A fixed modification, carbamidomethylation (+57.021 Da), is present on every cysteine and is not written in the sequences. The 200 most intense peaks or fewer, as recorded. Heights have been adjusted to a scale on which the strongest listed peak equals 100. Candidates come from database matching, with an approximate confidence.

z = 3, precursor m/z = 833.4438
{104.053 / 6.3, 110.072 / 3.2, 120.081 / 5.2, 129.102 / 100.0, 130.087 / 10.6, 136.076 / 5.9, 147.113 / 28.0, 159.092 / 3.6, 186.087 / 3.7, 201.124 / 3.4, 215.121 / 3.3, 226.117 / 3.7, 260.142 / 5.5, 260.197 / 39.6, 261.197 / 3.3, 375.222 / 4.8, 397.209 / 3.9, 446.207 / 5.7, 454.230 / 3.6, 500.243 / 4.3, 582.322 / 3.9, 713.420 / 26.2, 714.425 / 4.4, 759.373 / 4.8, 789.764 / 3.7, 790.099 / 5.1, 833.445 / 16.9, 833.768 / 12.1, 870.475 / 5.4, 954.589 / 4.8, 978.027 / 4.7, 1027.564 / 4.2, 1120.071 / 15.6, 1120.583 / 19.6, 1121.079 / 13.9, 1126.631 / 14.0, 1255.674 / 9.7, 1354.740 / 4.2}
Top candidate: MKGEVDVSLANVEGDLKGPALDIK 0.90
Mods: none
Chemical formula: C108H184N28O37S
Calculated mass: 2497.3098 Da
Precursor error: -0.1 ppm
Intensity explained: 79%
Bonds covered: 12 of 23
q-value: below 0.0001
Source protein: Neuroblast differentiation-associated protein AHNAK (AHNAK, Q09666)
Location: 3233-3256
Species: Homo sapiens
Stretches of unproven order: G3-E4, V5-V7, S8-N11, G14-D15, L16-K17, G18-L21
Assigned peaks: 129.10 is y1-H2O, 260.20 is y2, 147.11 is y1, 713.42 is y7, 833.45 is prec³⁺, 1120.07 is b22²⁺, 1126.63 is y11, 130.09 is y1-NH3, 1255.67 is y12, 104.05 is imm M, 446.21 is b4, 260.14 is b2, 870.48 is y17²⁺, 790.10 is y23³⁺ iso1, 375.22 is y3, 954.59 is y9, 759.37 is b7, 714.43 is y7 iso1, 1354.74 is y13, 397.21 is PALD internal, 186.09 is AN internal, 226.12 is GPA internal, 789.76 is y23³⁺, 201.12 is SL internal, 261.20 is y2 iso1

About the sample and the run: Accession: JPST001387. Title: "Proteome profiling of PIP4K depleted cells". Source organism: Homo sapiens. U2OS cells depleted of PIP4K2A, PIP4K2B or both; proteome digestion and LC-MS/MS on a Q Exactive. Experimental condition: strain: U2OS; material: cells. The peptides result from digestion with trypsin. Instrument: Q Exactive.